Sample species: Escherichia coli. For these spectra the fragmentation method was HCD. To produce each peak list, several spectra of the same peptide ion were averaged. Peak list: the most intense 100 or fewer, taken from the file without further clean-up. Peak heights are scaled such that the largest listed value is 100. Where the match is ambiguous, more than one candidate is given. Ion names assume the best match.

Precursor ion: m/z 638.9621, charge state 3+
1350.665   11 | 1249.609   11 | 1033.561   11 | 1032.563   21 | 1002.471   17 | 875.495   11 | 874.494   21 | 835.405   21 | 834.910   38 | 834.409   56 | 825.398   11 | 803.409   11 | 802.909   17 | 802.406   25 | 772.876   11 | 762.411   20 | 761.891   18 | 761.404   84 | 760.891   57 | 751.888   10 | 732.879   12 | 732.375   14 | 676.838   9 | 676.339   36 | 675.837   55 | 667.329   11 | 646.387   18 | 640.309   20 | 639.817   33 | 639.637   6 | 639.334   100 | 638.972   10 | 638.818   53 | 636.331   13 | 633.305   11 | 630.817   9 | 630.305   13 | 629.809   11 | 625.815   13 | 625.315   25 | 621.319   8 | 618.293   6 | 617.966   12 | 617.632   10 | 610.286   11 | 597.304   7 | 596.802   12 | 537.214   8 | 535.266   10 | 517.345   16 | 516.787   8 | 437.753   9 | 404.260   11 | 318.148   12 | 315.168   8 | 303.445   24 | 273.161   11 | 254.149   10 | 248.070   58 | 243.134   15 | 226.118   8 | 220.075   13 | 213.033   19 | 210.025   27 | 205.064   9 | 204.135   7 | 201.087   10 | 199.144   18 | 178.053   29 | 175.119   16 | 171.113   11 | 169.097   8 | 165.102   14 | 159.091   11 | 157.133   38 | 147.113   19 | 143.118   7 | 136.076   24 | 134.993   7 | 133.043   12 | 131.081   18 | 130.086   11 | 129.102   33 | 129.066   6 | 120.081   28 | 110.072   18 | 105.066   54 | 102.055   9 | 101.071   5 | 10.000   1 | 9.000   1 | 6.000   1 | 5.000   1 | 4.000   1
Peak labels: {"147.113": "y1 +K", "404.260": "y3 +RT", "517.345": "y4 +L", "646.387": "y5 +E", "761.404": "y6 +D", "874.494": "y7 +I", "437.753": "y7^2", "1032.563": "y9 +GT", "516.787": "y9^2", "596.802": "y10^2 +C(+57.02)", "1249.609": "y11 +G", "625.315": "y11^2", "1350.665": "y12 +T", "675.837": "y12^2", "732.375": "y13^2 +L", "760.891": "y14^2 +G", "834.409": "y15^2 +M(+15.99)", "248.070": "b2 +SC(+57.02)", "129.102": "y1-H2O", "130.086": "y1-NH3", "667.329": "y12-NH3^2", "751.888": "y14-H2O^2", "802.406": "y15-CH4SO^2", "825.398": "y15-H2O^2", "220.075": "a2", "617.632": "precursor-CH4SO^3", "143.118": "int GL-CO", "171.113": "int GL", "205.064": "int M(+15.99)G", "243.134": "int EL", "318.148": "int M(+15.99)GL", "102.055": "imm E", "133.043": "imm C(cam)", "597.304": "y10^2 13C", "617.966": "precursor-CH4SO^3 13C", "618.293": "precursor-CH4SO^3 13C2", "625.815": "y11^2 13C", "676.339": "y12^2 13C", "676.838": "y12^2 13C2", "732.879": "y13^2 13C", "762.411": "y6 13C", "802.909": "y15-CH4SO^2 13C", "803.409": "y15-CH4SO^2 13C2", "834.910": "y15^2 13C", "835.405": "y15^2 13C2", "875.495": "y7 13C", "1033.561": "y9 13C"}
Plausible peptides:
1. SC(+57.02)M(+15.99)GLTGC(+57.02)GTIDELRTK | very high, 99%
PTMs: carbamidomethylation on C2, oxidation on M3 and carbamidomethylation on C8 | Theoretical neutral mass: 1913.8645 Da | Stretches of unproven order: S1-C2, G9-T10, R15-T16